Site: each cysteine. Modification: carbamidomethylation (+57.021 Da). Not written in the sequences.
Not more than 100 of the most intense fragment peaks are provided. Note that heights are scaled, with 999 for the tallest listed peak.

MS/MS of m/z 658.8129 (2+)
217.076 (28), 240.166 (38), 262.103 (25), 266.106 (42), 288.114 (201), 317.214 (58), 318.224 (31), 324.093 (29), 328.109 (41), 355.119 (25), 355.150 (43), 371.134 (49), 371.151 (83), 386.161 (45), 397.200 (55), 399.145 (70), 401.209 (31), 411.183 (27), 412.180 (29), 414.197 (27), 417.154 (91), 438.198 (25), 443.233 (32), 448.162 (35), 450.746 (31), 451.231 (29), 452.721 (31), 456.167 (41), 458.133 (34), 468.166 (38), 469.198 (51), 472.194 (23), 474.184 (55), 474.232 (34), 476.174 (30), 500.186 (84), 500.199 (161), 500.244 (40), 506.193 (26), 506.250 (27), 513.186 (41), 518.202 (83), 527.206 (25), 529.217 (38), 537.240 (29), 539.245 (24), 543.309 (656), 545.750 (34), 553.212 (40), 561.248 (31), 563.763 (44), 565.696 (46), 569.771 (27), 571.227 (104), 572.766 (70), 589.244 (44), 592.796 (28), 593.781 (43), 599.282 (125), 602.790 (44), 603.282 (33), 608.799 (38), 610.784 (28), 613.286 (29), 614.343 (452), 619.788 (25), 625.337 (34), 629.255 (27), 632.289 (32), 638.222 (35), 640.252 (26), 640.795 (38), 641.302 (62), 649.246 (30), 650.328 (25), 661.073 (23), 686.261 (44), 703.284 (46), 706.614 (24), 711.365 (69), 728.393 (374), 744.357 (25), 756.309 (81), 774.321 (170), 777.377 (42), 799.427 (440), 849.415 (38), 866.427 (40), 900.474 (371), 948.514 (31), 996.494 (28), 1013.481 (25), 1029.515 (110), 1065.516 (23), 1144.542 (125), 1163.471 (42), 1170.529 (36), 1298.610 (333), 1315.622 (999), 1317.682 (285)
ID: TADETANAPEGIK [0.99]
PTMs: none
Elemental formula: C54H89N15O23
Calculated monoisotopic mass: 1315.6256 Da
Share of listed intensity explained: 50%
Bonds covered: 9 of 12
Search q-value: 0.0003
Residues whose order the peaks leave open: T1-A2, P9-E10, G11-I12
Fragment assignments: 543.309 = y5+ | 614.343 = y6+ | 799.427 = y8+ | 728.393 = y7+ | 900.474 = y9+ | 288.114 = b3+ | 774.321 = b8+ | 500.199 = b5-H2O+ | 599.282 = y12-H2O++ | 1144.542 = y11+ | 1029.515 = y10+ | 571.227 = b6-H2O+ | 417.154 = b4+ | 518.202 = b5+ | 756.309 = b8-H2O+ | 572.766 = y11++ | 399.145 = b4-H2O+ | 711.365 = y7-NH3+ | 317.214 = y3+ | 703.284 = b7+ | 563.763 = y11-H2O++ | 589.244 = b6+ | 686.261 = b7-NH3+ | 1170.529 = b12+ | 450.746 = y9++ | 561.248 = a6+ | 412.180 = NAPE internal | 506.250 = y10-H2O++

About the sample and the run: Protein cleavage by trypsin.